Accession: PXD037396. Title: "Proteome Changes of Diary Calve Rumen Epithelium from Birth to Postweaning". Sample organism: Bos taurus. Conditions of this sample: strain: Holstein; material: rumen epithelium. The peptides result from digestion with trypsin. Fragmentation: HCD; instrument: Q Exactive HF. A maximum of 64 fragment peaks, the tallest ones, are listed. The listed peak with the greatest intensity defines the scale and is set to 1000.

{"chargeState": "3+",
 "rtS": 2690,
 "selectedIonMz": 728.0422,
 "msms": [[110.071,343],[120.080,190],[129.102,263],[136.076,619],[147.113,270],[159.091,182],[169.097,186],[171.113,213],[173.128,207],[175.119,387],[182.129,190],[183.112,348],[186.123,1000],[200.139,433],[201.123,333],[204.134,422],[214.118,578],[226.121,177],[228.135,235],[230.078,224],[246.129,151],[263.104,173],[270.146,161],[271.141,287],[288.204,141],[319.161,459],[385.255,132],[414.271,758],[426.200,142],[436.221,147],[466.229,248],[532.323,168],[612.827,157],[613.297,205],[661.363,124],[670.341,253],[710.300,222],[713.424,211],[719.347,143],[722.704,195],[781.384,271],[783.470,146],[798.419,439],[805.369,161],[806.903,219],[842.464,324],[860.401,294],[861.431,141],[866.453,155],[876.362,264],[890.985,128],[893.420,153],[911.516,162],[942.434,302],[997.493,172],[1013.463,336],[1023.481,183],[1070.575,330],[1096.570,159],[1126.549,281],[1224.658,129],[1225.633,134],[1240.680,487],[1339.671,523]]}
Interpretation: QVAATVC[+57.0215]IN[+0.9840]GANAIHEFPLR
Estimated confidence: 0.98
Modified residues: carbamidomethylation on C7 and deamidation on N9
Elemental formula: C95H152N28O29S
Precursor mass error: +2.2 ppm
Share of listed intensity explained: 27%
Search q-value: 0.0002
Observed mass: 2181.105 Da
Peak labels: 175.119: y1; 288.204: y2; 385.255: y3; 532.323: y4; 661.363: y5; 798.419: y6; 911.516: y7; 1096.570: y9; 1224.658: y11; 612.827: y11^2; 1339.671: y12; 670.341: y12^2; 806.903: y14^2; 228.135: b2; 781.384: y6-NH3; 997.493: b10-H2O; 200.139: a2; 110.071: Imm-H; 120.080: Imm-F